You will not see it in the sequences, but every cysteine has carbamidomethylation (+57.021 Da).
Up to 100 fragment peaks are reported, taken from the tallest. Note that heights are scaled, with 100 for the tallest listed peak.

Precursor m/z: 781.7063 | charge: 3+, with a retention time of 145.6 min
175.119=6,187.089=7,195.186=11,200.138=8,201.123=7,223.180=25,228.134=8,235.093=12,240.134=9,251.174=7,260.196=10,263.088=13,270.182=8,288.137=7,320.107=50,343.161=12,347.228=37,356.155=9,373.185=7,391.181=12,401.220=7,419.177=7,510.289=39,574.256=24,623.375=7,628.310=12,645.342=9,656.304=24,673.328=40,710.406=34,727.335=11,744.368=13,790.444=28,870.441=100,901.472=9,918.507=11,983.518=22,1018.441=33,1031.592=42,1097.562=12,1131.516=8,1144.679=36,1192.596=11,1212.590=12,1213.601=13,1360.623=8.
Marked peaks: y2 (260.196), y3 (347.228), y4 (510.289), y5 (623.375), y6 (710.406), y7 (870.441), y8 (983.518), y9 (1097.562), y10 (1212.590), b6 (574.256), b7 (673.328), b8 (744.368), b11 (1018.441), b12 (1131.516), b7-NH3 (656.304), b8-NH3 (727.335), a3 (228.134), SI internal (201.123), LDN internal (343.161), PSGN internal (356.155), y10 iso1 (1213.601)
Match: APSGNFVACGGLDNICSIYSLK [secure]
Explained intensity: 57%; Bonds covered: 13 of 21; Neutral mass: 2342.097 Da; Residues the ladder does not order: A1-F6, C9-G11, L21-K22

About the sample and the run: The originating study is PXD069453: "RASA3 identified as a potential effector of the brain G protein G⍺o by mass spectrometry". Species of origin: Mus musculus. Sample conditions: material: whole brain lysate immunoprecipitate; treatment: anti-Gαo IP, GDP; dose: 100 µM nucleotide; extract: gel plug in-gel tryptic digest. Digestion was done with trypsin. Data were collected on Q Exactive Plus.